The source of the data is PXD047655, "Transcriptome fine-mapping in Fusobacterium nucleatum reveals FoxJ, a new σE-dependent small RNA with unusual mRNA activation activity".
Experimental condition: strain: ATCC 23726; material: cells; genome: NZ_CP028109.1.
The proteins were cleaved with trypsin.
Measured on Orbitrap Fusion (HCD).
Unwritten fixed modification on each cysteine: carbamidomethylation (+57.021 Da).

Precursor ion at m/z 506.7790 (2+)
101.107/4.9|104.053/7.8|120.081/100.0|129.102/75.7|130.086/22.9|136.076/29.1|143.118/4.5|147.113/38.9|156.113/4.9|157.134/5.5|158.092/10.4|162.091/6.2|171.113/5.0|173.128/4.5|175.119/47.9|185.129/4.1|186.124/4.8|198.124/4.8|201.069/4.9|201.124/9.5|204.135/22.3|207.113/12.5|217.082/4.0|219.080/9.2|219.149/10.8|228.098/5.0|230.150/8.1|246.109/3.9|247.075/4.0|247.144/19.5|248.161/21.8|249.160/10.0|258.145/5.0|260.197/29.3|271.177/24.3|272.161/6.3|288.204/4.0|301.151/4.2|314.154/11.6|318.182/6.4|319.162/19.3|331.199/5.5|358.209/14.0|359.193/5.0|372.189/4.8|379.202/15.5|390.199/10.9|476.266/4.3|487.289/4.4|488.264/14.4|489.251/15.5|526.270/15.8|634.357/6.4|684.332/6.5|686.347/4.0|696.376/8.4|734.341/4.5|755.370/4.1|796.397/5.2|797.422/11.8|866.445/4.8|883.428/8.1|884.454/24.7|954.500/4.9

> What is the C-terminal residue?
The residue is lysine (K).

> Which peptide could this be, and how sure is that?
{"KSTGIFMTK": "99%"}

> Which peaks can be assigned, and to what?
101.107  a1
104.053  imm(M)
120.081  imm(F)
129.102  y1-H2O
130.086  y1-NH3
147.113  y1
198.124  b2-H2O
228.098  int(STG-H2O)
230.150  y2-H2O
246.109  int(STG)
248.161  y2
272.161  int(TGI)
318.182  int(GIF)
359.193  int(STGI)
379.202  y3
487.289  b5
526.270  y4
634.357  b6
696.376  y6
797.422  y7
866.445  b8
884.454  y8

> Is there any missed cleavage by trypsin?
Cleavage was missed after K1, for a total of 1.